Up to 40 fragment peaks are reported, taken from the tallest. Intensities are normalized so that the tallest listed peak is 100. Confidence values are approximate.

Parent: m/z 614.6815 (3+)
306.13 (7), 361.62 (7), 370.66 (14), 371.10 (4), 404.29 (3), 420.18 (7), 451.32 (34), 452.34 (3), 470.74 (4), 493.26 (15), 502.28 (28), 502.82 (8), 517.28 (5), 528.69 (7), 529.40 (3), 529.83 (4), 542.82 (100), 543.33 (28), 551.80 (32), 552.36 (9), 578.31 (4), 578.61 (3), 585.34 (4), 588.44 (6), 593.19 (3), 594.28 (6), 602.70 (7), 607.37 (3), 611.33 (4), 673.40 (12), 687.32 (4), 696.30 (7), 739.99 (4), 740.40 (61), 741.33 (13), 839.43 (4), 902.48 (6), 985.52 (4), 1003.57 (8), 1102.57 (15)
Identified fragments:
y(1) 451.32
y(2) 611.33
y(2)^2 306.13
y(3) 740.40
y(3)^2 370.66
y(4) 839.43
y(4)^2 420.18
y(5)^2 470.74
y(8)^2 585.34
b(1) 404.29
b(2) 517.28
b(4) 673.40
b(7) 902.48
b(8) 1003.57
b(8)^2 502.28
b(9) 1102.57
b(9)^2 551.80
b(11)^2 696.30
y(2)-NH3 594.28
b(8)-H2O 985.52
b(8)-H2O^2 493.26
b(9)-H2O^2 542.82
b(10)-H2O^2 607.37
b(11)-H2O^2 687.32
y(1) isotope 452.34
y(3) isotope 741.33
Putative peptide: (tmtpro)-VIGVGGDTVEC(cam)K(tmtpro)
Confidence in the match: 99%
Theoretical neutral mass: 1841.0214 Da
Explained intensity: 81%
Backbone bonds with an ion: 8 of 11
Protein: Signal peptidase I (KY5_5782, A0A291QG76)
Position in protein: 72-83
Organism: Streptomyces formicae

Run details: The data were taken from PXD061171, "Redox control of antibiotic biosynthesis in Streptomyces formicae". The sample analysed here came from Streptomyces formicae. Conditions of this sample: material: whole-cell biomass; medium: SFM agar; time: 5 days growth. Protein cleavage by trypsin. Instrument used: Orbitrap Eclipse. Fragmentation used: CID. MS2 resolution: low (0.5 m/z tolerance).